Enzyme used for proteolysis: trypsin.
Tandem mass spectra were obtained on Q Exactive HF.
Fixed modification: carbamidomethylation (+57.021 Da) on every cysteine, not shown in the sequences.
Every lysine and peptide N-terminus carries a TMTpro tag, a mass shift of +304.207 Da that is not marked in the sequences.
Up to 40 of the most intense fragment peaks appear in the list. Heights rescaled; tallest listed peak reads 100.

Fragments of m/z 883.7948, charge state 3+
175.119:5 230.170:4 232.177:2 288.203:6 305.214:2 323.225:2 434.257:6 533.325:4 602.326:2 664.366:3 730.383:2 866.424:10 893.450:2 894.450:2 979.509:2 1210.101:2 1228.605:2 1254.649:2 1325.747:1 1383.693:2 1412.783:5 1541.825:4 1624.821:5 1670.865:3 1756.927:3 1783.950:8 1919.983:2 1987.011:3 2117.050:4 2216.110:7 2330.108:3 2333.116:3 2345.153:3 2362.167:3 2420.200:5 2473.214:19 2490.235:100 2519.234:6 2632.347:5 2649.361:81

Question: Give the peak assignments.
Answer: 175.12 = y1 | 288.20 = y2 | 305.21 = tag ion | 434.26 = b1 | 533.33 = b2 | 602.33 = y5 | 664.37 = b3 | 730.38 = y6 | 866.42 = b5 | 893.45 = y7 | 979.51 = b6 | 1325.75 = y8 | 1412.78 = y9 | 1541.83 = y10 | 1670.87 = y11 | 1756.93 = b10 | 1783.95 = y12 | 1919.98 = b11 | 2117.05 = y15 | 2216.11 = y16 | 2345.15 = b15-NH3 | 2362.17 = b15 | 2649.36 = p

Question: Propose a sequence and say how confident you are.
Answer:
  EVMSDLEESKYQNAELR - high

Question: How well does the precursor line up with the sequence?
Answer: Calculation gives m/z 883.7944, hence an error of +0.5 ppm.

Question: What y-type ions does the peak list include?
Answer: y1, y2, y5, y6, y7, y8, y9, y10, y11, y12, y15 and y16.